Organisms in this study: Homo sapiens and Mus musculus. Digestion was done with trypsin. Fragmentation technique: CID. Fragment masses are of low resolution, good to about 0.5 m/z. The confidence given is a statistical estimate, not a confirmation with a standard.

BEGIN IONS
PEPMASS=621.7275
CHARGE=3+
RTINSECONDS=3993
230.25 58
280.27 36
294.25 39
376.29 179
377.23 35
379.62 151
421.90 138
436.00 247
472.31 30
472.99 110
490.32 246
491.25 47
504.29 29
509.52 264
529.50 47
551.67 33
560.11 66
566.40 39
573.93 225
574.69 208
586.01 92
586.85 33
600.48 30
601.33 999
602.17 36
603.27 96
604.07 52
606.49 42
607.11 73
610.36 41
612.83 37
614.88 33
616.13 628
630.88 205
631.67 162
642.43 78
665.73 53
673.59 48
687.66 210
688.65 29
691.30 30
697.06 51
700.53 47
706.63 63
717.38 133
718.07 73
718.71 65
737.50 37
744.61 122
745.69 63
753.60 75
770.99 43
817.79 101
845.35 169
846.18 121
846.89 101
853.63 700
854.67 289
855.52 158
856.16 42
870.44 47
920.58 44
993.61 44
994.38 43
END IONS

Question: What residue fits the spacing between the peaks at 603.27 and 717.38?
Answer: Observed 114.11, residue mass 114.04, matched to asparagine (N).

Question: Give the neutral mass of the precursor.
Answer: 1862.161 Da, found by subtracting 1.00728 from the m/z and multiplying the difference by 3.

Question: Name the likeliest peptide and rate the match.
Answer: [TMT6plex]-K[TMT6plex]LGIFENLNK[TMT6plex] (near certain)

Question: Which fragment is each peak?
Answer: 853.63 (b4-NH3); 616.13 (precursor-H2O^3); 854.67 (b4-NH3 13C); 509.52 (b5^2); 436.00 (b4^2); 490.32 (y2); 687.66 (b8^2); 630.88 (b7^2); 376.29 (y1); 379.62 (b3^2); 717.38 (y4); 744.61 (b9^2); 603.27 (y3); 491.25 (y2 13C); 700.53 (b2); 993.61 (y6); 377.23 (y1 13C); 472.31 (y2-H2O)

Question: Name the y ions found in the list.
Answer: y1, y2, y3, y4 and y6.